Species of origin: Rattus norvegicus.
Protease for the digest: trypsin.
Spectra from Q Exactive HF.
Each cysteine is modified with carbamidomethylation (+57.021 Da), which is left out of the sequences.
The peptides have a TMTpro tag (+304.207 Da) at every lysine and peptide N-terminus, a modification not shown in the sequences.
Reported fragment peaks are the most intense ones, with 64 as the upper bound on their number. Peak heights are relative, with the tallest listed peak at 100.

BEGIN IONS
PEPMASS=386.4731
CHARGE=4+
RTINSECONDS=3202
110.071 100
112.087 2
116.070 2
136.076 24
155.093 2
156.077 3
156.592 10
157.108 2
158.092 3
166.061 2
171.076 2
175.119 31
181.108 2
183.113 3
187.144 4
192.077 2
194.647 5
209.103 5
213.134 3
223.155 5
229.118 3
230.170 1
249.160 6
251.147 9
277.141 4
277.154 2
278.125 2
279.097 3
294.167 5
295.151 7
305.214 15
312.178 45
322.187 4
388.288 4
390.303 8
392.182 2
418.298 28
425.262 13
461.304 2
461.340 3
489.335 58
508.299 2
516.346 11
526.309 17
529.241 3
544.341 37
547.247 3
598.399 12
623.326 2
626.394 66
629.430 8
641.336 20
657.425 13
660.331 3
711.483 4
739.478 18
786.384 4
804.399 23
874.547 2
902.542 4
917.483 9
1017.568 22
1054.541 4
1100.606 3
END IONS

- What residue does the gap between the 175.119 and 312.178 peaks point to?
  The two peaks differ by 137.059; this matches histidine (H), residue mass 137.059.

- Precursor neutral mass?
  Neutral mass: 1541.863 Da; formula: (m/z − 1.00728) × 4.

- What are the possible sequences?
  1) LAHLYDTLHR (prob. 0.99)

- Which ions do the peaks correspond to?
  m/z 110.071: immonium H
m/z 626.394: b3
m/z 489.335: b2
m/z 312.178: y2
m/z 175.119: y1
m/z 418.298: b1
m/z 136.076: immonium Y
m/z 804.399: y6
m/z 1017.568: b6
m/z 641.336: y5
m/z 739.478: b4
m/z 526.309: y4
m/z 305.214: intact tag
m/z 425.262: y3
m/z 598.399: a3
m/z 156.592: y2^2
m/z 917.483: y7
m/z 390.303: a1
m/z 295.151: y2-NH3
m/z 249.160: int LY-CO
m/z 209.103: int AH
m/z 294.167: y2-H2O
m/z 902.542: b5
m/z 711.483: a4
m/z 1054.541: y8
m/z 786.384: y6-H2O
m/z 322.187: int AHL
m/z 1100.606: b7-H2O
m/z 529.241: int HLYD
m/z 461.340: a2
m/z 279.097: int YD
m/z 158.092: y1-NH3
m/z 213.134: y3^2
m/z 874.547: a5
m/z 623.326: y5-H2O
m/z 157.108: y1-H2O
m/z 112.087: immonium R-NH3
m/z 508.299: y4-H2O
m/z 392.182: int LYD
m/z 181.108: int AH-CO
m/z 277.154: int LY

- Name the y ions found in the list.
  y1, y2, y3, y4, y5, y6, y7 and y8.

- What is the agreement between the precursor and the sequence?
  Calculation gives m/z 386.4733, hence an error of -0.4 ppm.

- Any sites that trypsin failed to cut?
  No site was missed.

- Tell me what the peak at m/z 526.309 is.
  The identity of the m/z 526.309 peak is y4: the last 4 residues (TLHR), charge 1+.